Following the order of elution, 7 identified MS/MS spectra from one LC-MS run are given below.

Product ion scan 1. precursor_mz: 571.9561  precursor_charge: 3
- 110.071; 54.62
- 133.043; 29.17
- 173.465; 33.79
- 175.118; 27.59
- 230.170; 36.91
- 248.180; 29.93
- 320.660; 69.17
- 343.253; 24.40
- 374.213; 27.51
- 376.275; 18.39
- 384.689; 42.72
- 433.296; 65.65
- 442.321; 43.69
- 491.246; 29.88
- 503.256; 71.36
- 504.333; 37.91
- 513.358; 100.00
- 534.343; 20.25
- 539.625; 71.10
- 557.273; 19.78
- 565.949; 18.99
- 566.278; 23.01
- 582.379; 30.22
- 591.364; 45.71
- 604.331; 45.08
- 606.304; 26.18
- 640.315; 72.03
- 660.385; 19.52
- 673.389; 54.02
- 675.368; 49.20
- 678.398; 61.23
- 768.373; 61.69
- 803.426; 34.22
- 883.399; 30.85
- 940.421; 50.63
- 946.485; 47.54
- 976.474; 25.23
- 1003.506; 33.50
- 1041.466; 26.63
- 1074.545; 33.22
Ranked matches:
- [TMT6plex]-IVAC[Carbamidomethyl]TGDGAHQ[Deamidated]AQR: 95%
- [TMT6plex]-IVAC[Carbamidomethyl]TGDGAHQAQ[Deamidated]R: 5%
PTMs: a TMT 6/10/11-plex tag on the N-terminus, carbamidomethylation on C4 and deamidation on Q11; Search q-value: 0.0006; Taxon: Chaetomium thermophilum; Observed mass: 1712.846 Da; Residues the ladder does not order: A12-Q13
Fragment assignments for the leading candidate: b3 (513.358); y5 (640.315); y4 (503.256); y5²⁺ (320.660); y7 (768.373); imm(H) (110.071); b4 (673.389); y9 (940.421); b7 (946.485); b2 (442.321); y7²⁺ (384.689); whole tag (230.170); b8 (1003.506); b9 (1074.545); y8 (883.399); imm(C(cam)) (133.043); y1 (175.118); y3 (374.213); y10 (1041.466); b10²⁺ (606.304); b1 (343.253); precursor-NH3³⁺ (566.278); precursor-H2O³⁺ (565.949)

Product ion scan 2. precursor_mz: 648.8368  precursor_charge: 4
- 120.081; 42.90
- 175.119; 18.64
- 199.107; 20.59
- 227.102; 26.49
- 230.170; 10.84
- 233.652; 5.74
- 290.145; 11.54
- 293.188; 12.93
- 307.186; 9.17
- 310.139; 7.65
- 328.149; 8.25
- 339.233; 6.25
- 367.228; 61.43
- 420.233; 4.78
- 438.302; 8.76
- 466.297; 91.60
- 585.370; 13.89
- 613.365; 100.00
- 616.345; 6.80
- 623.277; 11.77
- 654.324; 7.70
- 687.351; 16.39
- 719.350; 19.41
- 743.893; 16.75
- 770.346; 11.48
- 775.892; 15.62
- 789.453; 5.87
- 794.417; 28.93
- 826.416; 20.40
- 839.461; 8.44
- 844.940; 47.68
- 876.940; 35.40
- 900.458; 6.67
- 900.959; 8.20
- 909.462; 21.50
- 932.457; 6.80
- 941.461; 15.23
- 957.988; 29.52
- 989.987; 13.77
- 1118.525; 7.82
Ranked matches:
- [TMT6plex]-HVFPETTIVRPAPM[Oxidation]FGFEDR as its M+1 isotope: 99%
PTMs: a TMT 6/10/11-plex tag on the N-terminus and oxidation on M14; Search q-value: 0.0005; Taxon: Chaetomium thermophilum; Observed mass: 2591.318 Da (M+1 peak); Residues the ladder does not order: V9-A12, P13-M14, G16-E18
Fragment assignments: b3 (613.365); b2 (466.297); b1 (367.228); y15-CH4SO²⁺ (844.940); imm(F) (120.081); y15²⁺ (876.940); y17-CH4SO²⁺ (957.988); y14-CH4SO²⁺ (794.417); int PE (227.102); y16-CH4SO²⁺ (909.462); int PE-CO (199.107); y14²⁺ (826.416); y12²⁺ (719.350); y1 (175.119); y13-CH4SO²⁺ (743.893); y12-CH4SO²⁺ (687.351); y13²⁺ (775.892); y16²⁺ (941.461); a3 (585.370); y17²⁺ (989.987); y5 (623.277); y2 (290.145); y6 (770.346); whole tag (230.170); b3²⁺ (307.186); a2 (438.302); b5 (839.461); int PET (328.149); y10-CH4SO (1118.525); int PET-H2O (310.139); y16-H2O²⁺ (932.457); a1 (339.233); b12²⁺ (789.453); b2²⁺ (233.652); b5²⁺ (420.233)

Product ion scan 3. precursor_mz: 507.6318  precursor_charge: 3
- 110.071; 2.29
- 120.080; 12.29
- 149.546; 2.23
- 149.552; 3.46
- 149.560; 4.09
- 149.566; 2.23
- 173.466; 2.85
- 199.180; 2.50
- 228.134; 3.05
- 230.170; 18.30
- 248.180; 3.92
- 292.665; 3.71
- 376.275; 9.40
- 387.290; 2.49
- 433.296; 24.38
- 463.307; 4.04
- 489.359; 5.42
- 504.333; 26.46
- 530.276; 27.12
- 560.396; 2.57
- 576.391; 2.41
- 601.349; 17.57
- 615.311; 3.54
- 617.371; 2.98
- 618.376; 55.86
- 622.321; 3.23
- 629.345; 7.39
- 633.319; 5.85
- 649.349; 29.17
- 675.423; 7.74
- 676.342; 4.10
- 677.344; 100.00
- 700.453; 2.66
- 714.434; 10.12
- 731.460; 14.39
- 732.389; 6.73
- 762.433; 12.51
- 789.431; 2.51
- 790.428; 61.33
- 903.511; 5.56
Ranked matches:
- [TMT6plex]-GQMSVLDALK[TMT6plex] as its M+1 isotope: 85%
PTMs: a TMT 6/10/11-plex tag on the N-terminus and a TMT 6/10/11-plex tag on K10; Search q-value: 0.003; Taxon: Chaetomium thermophilum; Observed mass: 1519.874 Da (M+1 peak); Residues the ladder does not order: G1-S4
Fragment assignments: whole tag (230.170); y1 (376.275); y4 (675.423); b5 (732.389); b4 (633.319); y2 (489.359); b4-H2O (615.311); y3 (560.396)

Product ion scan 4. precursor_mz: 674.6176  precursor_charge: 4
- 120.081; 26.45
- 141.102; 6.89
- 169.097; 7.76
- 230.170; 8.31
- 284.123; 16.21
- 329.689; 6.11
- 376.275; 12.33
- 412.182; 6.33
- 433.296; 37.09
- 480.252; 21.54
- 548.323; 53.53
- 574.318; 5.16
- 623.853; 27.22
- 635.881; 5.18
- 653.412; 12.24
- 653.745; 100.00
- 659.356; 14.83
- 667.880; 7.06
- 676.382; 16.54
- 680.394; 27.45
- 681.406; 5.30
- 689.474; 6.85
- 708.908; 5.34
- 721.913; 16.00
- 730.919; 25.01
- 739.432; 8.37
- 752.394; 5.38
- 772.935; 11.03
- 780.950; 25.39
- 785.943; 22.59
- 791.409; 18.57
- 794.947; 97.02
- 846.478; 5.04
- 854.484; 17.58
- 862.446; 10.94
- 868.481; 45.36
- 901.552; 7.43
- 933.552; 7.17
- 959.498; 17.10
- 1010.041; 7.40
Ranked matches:
- [TMT6plex]-VDTTRPFTVITQFPADQN[Deamidated]GK[TMT6plex] as its M+1 isotope: 90%
PTMs: a TMT 6/10/11-plex tag on the N-terminus, deamidation on N18 and a TMT 6/10/11-plex tag on K20; Taxon: Chaetomium thermophilum; Observed mass: 2694.441 Da (M+1 peak); Residues the ladder does not order: V1-T8
Fragment assignments: b12²⁺ (794.947); y3 (548.323); b13²⁺ (868.481); y2 (433.296); b10²⁺ (680.394); b9²⁺ (623.853); imm(F) (120.081); b11²⁺ (730.919); b12-H2O²⁺ (785.943); y7²⁺ (480.252); y5 (791.409); y7 (959.498); y4 (676.382); int PAD (284.123); b11-H2O²⁺ (721.913); y4-NH3 (659.356); y1 (376.275); y6 (862.446); whole tag (230.170); int PA (169.097); b16²⁺ (1010.041); int PA-CO (141.102); int PADQ (412.182); b8²⁺ (574.318)

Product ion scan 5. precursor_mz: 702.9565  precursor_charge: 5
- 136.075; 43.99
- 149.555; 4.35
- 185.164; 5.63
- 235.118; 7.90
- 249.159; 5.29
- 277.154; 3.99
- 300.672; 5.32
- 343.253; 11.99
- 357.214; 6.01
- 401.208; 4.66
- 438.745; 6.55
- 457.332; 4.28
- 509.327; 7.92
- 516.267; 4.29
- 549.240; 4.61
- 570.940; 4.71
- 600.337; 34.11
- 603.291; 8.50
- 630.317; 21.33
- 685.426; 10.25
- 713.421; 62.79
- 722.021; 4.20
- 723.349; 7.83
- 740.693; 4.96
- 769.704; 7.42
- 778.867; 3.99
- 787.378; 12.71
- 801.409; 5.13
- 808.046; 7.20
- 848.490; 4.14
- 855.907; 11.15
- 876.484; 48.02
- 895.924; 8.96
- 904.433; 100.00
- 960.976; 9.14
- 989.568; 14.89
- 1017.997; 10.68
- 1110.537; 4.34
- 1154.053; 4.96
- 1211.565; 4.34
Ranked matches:
- [TMT6plex]-LPC[Carbamidomethyl]IYLVDSGGANLPHQADVFPDREHFGR as its M+1 isotope: 99%
PTMs: a TMT 6/10/11-plex tag on the N-terminus and carbamidomethylation on C3; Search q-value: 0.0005; Taxon: Chaetomium thermophilum; Observed mass: 3509.746 Da (M+1 peak); Residues the ladder does not order: P2-C3, G10-A12, A18-D19, V20-D23, R24-E25, H26-R29
Fragment assignments: y15²⁺ (904.433); b4 (713.421); b5 (876.484); imm(Y) (136.075); b3 (600.337); y10²⁺ (630.317); b6 (989.568); y13²⁺ (787.378); b1 (343.253); y14²⁺ (855.907); y17²⁺ (1017.997); a4 (685.426); y16²⁺ (960.976); y15-NH3²⁺ (895.924); y15³⁺ (603.291); int PH (235.118); y12²⁺ (723.349); y21³⁺ (769.704); y22³⁺ (808.046); int IY-CO (249.159); y6 (801.409); y21²⁺ (1154.053); y20³⁺ (740.693); y14³⁺ (570.940); y6²⁺ (401.208); int PHQAD (549.240); y20²⁺ (1110.537); y22²⁺ (1211.565); y4 (516.267); a5 (848.490); y13-NH3²⁺ (778.867); int IY (277.154)

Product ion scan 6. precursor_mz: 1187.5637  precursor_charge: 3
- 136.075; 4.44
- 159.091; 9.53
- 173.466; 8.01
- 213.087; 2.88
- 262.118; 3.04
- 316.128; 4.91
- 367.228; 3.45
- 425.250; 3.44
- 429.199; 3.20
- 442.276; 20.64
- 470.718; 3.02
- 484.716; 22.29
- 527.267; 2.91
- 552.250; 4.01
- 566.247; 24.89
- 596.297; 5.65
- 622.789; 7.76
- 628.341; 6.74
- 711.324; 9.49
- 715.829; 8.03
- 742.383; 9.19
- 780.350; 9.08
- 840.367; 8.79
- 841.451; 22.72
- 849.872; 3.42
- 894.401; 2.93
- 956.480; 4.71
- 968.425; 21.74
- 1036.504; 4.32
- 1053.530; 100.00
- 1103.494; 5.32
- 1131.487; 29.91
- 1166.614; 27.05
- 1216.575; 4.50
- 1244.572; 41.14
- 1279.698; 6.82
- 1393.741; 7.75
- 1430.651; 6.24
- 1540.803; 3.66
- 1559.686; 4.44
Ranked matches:
- [TMT6plex]-HNDDEQYIWESSAGGTFNIIPDVNGEPLGR as its M+1 isotope: 98%
PTMs: a TMT 6/10/11-plex tag on the N-terminus; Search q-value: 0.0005; Taxon: Chaetomium thermophilum; Observed mass: 3559.669 Da (M+1 peak); Residues the ladder does not order: N2-D3, S11-T16, G25-E26, P27-R30
Fragment assignments: y10 (1053.530); b8 (1244.572); b7 (1131.487); y11 (1166.614); b7²⁺ (566.247); y8 (841.451); b6²⁺ (484.716); b6 (968.425); y4 (442.276); imm(W) (159.091); b4 (711.324); y7 (742.383); b10²⁺ (780.350); b5 (840.367); b9²⁺ (715.829); b8²⁺ (622.789); y13 (1393.741); y12 (1279.698); y6 (628.341); b9 (1430.651); b3 (596.297); a7 (1103.494); int WE (316.128); y9 (956.480); a8 (1216.575); imm(Y) (136.075); b10 (1559.686); y10-NH3 (1036.504); y14 (1540.803); b1 (367.228); y4-NH3 (425.250); int FN (262.118); y10²⁺ (527.267); int PD (213.087)

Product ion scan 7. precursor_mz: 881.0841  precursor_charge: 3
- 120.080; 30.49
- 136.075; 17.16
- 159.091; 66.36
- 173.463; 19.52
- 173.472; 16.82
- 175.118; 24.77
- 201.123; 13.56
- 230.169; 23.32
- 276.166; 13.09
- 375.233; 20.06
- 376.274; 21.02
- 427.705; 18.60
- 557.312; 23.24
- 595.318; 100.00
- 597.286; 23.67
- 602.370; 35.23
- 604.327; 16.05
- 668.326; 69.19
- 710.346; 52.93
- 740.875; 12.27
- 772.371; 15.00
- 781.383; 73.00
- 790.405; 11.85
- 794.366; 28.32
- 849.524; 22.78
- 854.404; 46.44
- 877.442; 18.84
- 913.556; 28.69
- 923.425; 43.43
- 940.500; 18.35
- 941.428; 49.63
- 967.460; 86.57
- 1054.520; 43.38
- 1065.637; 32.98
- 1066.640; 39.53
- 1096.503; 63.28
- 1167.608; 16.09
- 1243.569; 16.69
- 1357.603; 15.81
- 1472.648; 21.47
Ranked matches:
- [TMT6plex]-GYM[Oxidation]AWSLLDNFEWADGYVTR as its M+2 isotope: 99%
PTMs: a TMT 6/10/11-plex tag on the N-terminus and oxidation on M3; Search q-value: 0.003; Taxon: Chaetomium thermophilum; Observed mass: 2640.230 Da (M+2 peak); Residues the ladder does not order: G1-M3, G16-Y17
Fragment assignments: y5 (595.318); y8 (967.460); y7 (781.383); b4 (668.326); imm(W) (159.091); y9 (1096.503); y6 (710.346); b6 (941.428); b5 (854.404); b6-H2O (923.425); b7 (1054.520); imm(F) (120.080); y1 (175.118); b3 (597.286); whole tag (230.169); y12 (1472.648); y3 (375.233); b6-CH4SO (877.442); imm(Y) (136.075); y10 (1243.569); b8 (1167.608); b4-CH4SO (604.327); y11 (1357.603); int SL (201.123); y2 (276.166); b5-CH4SO (790.405)

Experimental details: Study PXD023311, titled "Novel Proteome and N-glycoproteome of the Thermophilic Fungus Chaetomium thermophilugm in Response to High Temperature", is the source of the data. Organism: Thermochaetoides thermophila. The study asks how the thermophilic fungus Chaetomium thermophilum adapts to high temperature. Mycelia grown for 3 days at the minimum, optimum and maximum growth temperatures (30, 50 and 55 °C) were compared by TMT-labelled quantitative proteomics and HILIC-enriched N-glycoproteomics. Sample details: strain: CGMCC 3.17990; material: mycelium; medium: CCM medium; time: 3 days growth; temperature: 30, 50 and 55 °C mixed in one TMT set; fraction: 9. Enzymatic digestion was performed using trypsin. Recorded with HCD fragmentation (instrument: Q Exactive Plus).